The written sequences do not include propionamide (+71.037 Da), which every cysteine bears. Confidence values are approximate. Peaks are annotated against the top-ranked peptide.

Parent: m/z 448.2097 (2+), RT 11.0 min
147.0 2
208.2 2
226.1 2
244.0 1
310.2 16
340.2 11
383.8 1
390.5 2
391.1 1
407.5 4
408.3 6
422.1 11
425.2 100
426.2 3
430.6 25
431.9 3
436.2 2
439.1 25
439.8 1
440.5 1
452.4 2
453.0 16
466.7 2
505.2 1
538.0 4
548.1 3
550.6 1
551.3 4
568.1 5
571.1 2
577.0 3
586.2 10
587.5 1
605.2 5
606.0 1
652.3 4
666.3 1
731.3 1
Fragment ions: y2 = 310.2, y3 = 425.2, y5 = 652.3, b5 = 586.2, b2-H2O = 226.1, b3-H2O = 340.2, b4-H2O = 453.0, b5-H2O = 568.1, parent-H2O²⁺ = 439.1, y3 iso1 = 426.2
Candidate: ENNIDYK, very strong, 99%
Modifications: none | Monoisotopic mass: 894.4083 Da | Error: -3.9 ppm | Matched intensity: 67% | Cleavages seen: 3 of 6 | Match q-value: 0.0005 | From protein: Large ribosomal subunit protein uL10 (rplJ, A0A4P9CED3) | Residues: 46-52 | Residues the ladder does not order: E1-N2, N3-I4, Y6-K7

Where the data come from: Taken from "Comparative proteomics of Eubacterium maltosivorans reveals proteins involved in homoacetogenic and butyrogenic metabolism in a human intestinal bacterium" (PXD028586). The sample was taken from Eubacterium maltosivorans. Conditions of this sample: material: cells; time: late exponential phase. The proteins were cleaved with trypsin. Precursors were fragmented using CID; instrument: LTQ Orbitrap. The fragment scans are low resolution (about ±0.5 m/z).